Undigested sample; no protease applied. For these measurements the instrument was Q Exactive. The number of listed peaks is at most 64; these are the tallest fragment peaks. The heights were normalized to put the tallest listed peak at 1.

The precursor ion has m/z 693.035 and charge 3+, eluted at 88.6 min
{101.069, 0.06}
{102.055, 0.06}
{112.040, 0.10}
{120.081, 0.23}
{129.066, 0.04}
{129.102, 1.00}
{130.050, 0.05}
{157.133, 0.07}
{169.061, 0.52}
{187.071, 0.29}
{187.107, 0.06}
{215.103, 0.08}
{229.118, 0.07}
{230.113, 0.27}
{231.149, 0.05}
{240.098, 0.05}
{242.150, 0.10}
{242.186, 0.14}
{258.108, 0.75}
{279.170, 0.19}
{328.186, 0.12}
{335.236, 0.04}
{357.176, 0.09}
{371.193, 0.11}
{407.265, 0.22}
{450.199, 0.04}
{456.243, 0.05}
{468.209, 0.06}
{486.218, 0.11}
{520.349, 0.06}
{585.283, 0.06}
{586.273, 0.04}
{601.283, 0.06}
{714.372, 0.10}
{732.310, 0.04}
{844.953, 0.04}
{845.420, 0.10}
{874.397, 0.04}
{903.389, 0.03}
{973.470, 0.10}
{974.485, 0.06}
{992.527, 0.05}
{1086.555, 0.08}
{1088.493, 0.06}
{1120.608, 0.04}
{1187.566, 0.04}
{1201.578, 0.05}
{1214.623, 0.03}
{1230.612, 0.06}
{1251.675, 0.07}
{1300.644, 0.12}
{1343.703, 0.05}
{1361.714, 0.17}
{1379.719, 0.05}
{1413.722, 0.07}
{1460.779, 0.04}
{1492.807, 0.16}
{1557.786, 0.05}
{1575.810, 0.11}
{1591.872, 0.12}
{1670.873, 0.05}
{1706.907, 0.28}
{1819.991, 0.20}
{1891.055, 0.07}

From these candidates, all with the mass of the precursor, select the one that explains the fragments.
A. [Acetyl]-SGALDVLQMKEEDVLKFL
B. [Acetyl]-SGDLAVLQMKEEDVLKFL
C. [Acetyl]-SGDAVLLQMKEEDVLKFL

Select A ([Acetyl]-SGALDVLQMKEEDVLKFL). In terms of matched b and y ions, the counts are 18 for A, 15 for B and 13 for C.

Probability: 0.99
Annotation: 102.055 (a1); 120.081 (F immonium); 129.066 (internal-GA); 130.050 (b1); 169.061 (b2-H2O); 187.071 (b2); 187.107 (internal-DV-CO); 215.103 (internal-DV); 229.118 (internal-LD); 230.113 (a3); 240.098 (b3-H2O); 242.150 (internal-LQ); 242.186 (internal-LK); 258.108 (b3); 279.170 (y2); 328.186 (internal-LDV); 357.176 (internal-GALD); 371.193 (b4); 407.265 (y3); 456.243 (internal-DVLQ); 468.209 (b5-H2O); 486.218 (b5); 520.349 (y4); 585.283 (b6); 844.953 (y14-H2O++); 992.527 (y8); 1120.608 (y9); 1214.623 (b11); 1251.675 (y10); 1361.714 (y11-H2O); 1379.719 (y11); 1492.807 (y12); 1591.872 (y13); 1706.907 (y14); 1819.991 (y15)